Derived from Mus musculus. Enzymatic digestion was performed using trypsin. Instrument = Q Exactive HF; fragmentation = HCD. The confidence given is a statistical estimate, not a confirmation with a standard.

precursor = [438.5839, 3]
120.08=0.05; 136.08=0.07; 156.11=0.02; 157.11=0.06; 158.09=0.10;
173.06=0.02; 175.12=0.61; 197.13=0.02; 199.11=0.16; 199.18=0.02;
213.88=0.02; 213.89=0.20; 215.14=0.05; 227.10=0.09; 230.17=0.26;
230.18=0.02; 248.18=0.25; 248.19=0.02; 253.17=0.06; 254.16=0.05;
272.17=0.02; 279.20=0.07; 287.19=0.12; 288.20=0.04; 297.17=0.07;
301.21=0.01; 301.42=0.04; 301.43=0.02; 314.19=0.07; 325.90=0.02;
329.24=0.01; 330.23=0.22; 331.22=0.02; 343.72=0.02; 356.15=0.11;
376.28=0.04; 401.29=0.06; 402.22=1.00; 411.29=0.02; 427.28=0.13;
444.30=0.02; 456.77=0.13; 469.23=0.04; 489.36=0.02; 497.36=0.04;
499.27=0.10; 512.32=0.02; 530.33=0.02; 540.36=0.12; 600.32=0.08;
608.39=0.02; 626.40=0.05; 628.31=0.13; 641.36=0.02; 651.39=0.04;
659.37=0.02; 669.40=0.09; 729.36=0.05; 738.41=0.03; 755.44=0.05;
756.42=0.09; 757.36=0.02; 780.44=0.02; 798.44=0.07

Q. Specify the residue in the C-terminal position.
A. Arginine (R).

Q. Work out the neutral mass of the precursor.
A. First m/z − 1.00728, then × 3: 1312.730 Da.

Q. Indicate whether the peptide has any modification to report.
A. Yes, list a TMT 6/10/11-plex tag on the N-terminus.

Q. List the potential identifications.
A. (+229.16)-GDPEELLRR 0.99

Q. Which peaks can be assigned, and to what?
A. 157.11 = y1-H2O+ | 158.09 = y1-NH3+ | 175.12 = y1+ | 199.11 = int(PE-CO) | 227.10 = int(PE) | 230.17 = whole tag | 279.20 = y4++ | 287.19 = b1+ | 314.19 = y2-NH3+ | 331.22 = y2+ | 343.72 = y5++ | 356.15 = int(PEE) | 402.22 = b2+ | 427.28 = y3-NH3+ | 444.30 = y3+ | 456.77 = y7++ | 469.23 = int(PEEL) | 499.27 = b3+ | 512.32 = int(ELLR) | 540.36 = y4-NH3+ | 600.32 = a4+ | 628.31 = b4+ | 669.40 = y5-NH3+ | 729.36 = a5+ | 738.41 = int(PEELLR) | 757.36 = b5+ | 798.44 = y6-NH3+

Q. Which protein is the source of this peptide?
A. Nesprin-1 (Syne1, Q6ZWR6), residues 954 to 962.

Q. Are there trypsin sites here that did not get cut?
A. Yes; the enzyme missed 1, after R8.

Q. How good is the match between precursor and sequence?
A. m/z (calc) = 438.5840; error = -0.3 ppm.

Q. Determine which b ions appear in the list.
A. b1, b2, b3, b4 and b5.